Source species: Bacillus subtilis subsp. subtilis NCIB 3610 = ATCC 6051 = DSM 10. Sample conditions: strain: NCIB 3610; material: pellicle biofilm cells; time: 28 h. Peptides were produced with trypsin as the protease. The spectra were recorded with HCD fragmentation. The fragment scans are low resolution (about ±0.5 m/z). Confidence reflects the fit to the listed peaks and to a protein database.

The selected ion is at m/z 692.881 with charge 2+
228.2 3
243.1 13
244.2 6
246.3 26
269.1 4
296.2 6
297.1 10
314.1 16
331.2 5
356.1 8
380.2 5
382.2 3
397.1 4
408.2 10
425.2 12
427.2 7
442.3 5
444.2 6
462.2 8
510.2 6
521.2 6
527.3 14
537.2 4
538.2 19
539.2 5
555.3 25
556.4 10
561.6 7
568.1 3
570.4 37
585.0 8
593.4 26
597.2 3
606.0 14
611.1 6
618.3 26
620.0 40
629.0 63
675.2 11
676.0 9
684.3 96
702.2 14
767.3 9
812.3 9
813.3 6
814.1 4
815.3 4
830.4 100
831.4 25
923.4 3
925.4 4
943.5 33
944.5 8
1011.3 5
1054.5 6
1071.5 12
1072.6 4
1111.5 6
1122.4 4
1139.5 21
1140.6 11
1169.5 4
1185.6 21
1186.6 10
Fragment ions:
- 228.2: y2-H2O
- 246.3: y2
- 296.2: b3-H2O
- 297.1: b3-NH3
- 314.1: b3
- 425.2: b4-NH3
- 442.3: b4
- 444.2: y4-H2O
- 462.2: y4
- 527.3: a5
- 537.2: b5-H2O
- 538.2: b5-NH3
- 539.2: b5-NH3 isotope
- 555.3: b5
- 556.4: b5 isotope
- 570.4: b10^2
- 593.4: y10^2
- 618.3: y5
- 620.0: b11^2 or y11-H2O^2
- 629.0: y11^2
- 684.3: prec-H2O^2
- 767.3: b7
- 812.3: y7-H2O
- 830.4: y7
- 831.4: y7 isotope
- 923.4: b8
- 925.4: y8-H2O
- 943.5: y8
- 944.5: y8 isotope
- 1054.5: y9-NH3
- 1071.5: y9
- 1072.6: y9 isotope
- 1122.4: b10-NH3
- 1139.5: b10
- 1140.6: b10 isotope
- 1185.6: y10
- 1186.6: y10 isotope
Rank 1: KANQLPDRSEVK
Confidence: firm
PTMs: none; Formula: C58H101N19O20; Share of listed intensity explained: 80%; Bond coverage: 8 of 11; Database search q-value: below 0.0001; Taxon: Bacillus subtilis